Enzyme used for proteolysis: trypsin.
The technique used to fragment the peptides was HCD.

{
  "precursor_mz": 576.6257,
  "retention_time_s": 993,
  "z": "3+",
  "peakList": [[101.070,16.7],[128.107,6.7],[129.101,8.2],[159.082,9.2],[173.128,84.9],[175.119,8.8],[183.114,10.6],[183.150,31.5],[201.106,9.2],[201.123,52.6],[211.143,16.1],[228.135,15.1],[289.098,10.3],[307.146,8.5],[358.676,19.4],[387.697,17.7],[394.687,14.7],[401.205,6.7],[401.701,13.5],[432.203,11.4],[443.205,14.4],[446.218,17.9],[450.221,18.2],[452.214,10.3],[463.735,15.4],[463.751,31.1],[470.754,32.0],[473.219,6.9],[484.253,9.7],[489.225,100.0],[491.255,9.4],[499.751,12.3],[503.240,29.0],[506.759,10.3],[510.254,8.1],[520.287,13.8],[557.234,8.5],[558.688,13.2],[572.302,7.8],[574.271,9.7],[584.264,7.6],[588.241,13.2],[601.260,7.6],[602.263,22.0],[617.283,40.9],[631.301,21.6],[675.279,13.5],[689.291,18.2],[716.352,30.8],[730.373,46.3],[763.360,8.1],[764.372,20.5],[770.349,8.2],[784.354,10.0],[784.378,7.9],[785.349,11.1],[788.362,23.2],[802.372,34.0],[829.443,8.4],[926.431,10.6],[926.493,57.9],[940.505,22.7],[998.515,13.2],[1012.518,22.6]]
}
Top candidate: TVEAC(pam)NLPIVQGPC(cam)R 70%; else none of these 30%
Measured neutral mass: 1726.855 Da
Explained peaks: [(175.119, "y1 +R"), (432.203, "y3 +PC(cam)"), (489.225, "y4 +G"), (617.283, "y5 +Q"), (716.352, "y6 +V"), (358.676, "y6(2+)"), (829.443, "y7 +I"), (926.493, "y8 +P"), (463.751, "y8(2+)"), (520.287, "y9(2+) +L"), (764.372, "y13(2+)"), (201.123, "b2 +TV"), (401.205, "b4 +EA"), (689.291, "b6 +C(pam)N"), (802.372, "b7 +L"), (1012.518, "b9 +PI"), (183.114, "b2-H2O"), (557.234, "b5-H2O"), (784.354, "b7-H2O"), (785.349, "b7-NH3"), (173.128, "a2"), (183.150, "internal LP-CO"), (211.143, "internal LP"), (228.135, "internal NL"), (289.098, "internal C(pam)N"), (473.219, "internal AC(pam)NL"), (101.070, "Imm-Q")]